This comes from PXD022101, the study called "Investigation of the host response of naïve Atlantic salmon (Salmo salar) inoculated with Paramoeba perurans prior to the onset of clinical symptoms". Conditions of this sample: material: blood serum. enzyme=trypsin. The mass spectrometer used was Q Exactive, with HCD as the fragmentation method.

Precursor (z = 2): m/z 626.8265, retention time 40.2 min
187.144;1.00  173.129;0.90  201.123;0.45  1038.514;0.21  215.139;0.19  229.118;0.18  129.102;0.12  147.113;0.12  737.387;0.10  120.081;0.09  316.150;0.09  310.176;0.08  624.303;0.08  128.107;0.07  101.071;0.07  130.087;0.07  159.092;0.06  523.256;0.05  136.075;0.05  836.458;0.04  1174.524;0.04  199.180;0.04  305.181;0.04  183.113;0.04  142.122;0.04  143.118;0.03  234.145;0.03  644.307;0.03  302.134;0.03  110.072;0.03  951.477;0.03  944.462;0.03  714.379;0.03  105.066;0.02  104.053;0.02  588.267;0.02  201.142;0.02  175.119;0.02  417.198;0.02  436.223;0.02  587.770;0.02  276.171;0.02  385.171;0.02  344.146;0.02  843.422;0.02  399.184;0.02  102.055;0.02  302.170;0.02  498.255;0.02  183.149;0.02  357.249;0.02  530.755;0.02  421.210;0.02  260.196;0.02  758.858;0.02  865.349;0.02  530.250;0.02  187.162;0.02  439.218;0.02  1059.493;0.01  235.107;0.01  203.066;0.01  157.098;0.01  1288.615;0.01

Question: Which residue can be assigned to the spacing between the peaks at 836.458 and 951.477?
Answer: The difference is 115.019, which corresponds to aspartate (D), residue mass 115.027.

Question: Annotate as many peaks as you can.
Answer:
  104.053 imm. M
  129.102 y1-H2O
  130.087 y1-NH3
  147.113 y1
  173.129 int. IS-CO
  183.113 int. IS-H2O
  187.144 a2
  201.123 int. IS
  203.066 int. SD
  215.139 b2
  234.145 y2
  302.134 int. SDV
  302.170 b3
  305.181 y3
  316.150 int. ISD
  399.184 b4-H2O
  417.198 b4
  436.223 y4
  498.255 b5-H2O
  523.256 y5
  624.303 y6
  737.387 y7
  836.458 y8
  951.477 y9
  1038.514 y10

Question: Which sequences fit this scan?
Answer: {"TISDVITSMASK": "99%"}

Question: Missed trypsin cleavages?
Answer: Missed sites: 0.

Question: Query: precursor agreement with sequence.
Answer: The calculated m/z equals 626.8263; accordingly, the error equals +0.3 ppm.